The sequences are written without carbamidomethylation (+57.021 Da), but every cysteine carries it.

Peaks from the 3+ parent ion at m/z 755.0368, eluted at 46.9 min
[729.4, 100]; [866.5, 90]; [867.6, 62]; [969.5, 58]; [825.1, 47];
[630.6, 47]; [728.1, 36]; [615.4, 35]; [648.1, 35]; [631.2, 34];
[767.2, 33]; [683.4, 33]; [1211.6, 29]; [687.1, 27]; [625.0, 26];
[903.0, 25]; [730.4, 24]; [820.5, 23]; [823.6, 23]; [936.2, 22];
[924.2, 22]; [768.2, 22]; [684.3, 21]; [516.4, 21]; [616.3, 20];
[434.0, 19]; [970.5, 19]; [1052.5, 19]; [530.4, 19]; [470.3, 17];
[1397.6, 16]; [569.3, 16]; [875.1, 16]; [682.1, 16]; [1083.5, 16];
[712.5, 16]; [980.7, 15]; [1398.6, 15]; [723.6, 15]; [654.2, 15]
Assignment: GNSDRPLNDNQWHNVVIT[Formyl]R (prob. 85%) / another sequence or form (prob. 15%)
Monoisotopic mass: 2262.0890 Da; Matched intensity: 54%; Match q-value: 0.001; Order taken from the database: G1-R5, P6-D9, T18-R19
Interpreted peaks:
516.4  y4
615.4  y5 +V
729.4  y6 +N
866.5  y7 +H
434.0  y7(2+)
1052.5  y8 +W
648.1  y10(2+) +NQ
530.4  b5
969.5  b9
1083.5  b10 +N
1211.6  b11 +Q
1397.6  b12 +W
825.1  b14(2+) +HN
924.2  b16(2+) +VV
980.7  b17(2+) +I
654.2  b17(3+)
712.5  y6-17
730.4  y6+i
970.5  b9+i
1398.6  b12+i

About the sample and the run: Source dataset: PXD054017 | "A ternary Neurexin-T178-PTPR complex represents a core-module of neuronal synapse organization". The study covers Mus musculus and Rattus norvegicus. Cleavage enzyme: trypsin. The fragment scans are low resolution (about ±0.5 m/z).